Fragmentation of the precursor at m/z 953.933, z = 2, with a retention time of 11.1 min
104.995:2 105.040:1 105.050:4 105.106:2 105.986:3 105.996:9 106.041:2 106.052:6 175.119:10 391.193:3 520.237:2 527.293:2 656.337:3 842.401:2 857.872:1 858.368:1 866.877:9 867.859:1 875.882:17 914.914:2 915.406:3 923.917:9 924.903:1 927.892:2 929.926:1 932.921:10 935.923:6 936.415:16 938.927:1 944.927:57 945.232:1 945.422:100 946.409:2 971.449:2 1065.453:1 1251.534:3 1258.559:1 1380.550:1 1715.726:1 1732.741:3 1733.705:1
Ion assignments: y1 +R at 175.119 | y3 +SE at 391.193 | y4 +E at 520.237 | y7 +MRE at 936.415 | y8 +E at 1065.453 | y10 +GE at 1251.534 | b4 at 527.293 | b5 +E at 656.337 | b7 +GE at 842.401 | b8 +E at 971.449 | b14 at 1732.741 | b14(2+) at 866.877 | b14-NH3 at 1715.726 | b14-H2O(2+) at 857.872 | b14-NH3(2+) at 858.368 | prec-H2O(2+) at 944.927 | prec-NH3(2+) at 945.422
Best match: QRIEEGEEMREESER
Estimated probability: 99%
Mods: none | Backbone bonds with an ion: 7 of 14 | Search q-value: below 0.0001 | Protein: ATP synthase subunit b (atpF, B2UNX8) | Residues: 55-69 | Taxon: Akkermansia muciniphila | Observed mass: 1905.851 Da

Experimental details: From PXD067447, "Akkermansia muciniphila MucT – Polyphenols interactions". The biological source of the sample is Akkermansia muciniphila ATCC BAA-835. The sample: strain: MucT (ATCC BAA-835); material: cells; medium: basal medium; treatment: vehicle control; time: 12 h. Cleaved with trypsin. The peptide ions were fragmented by HCD; the mass spectrometer was Orbitrap Exploris 480.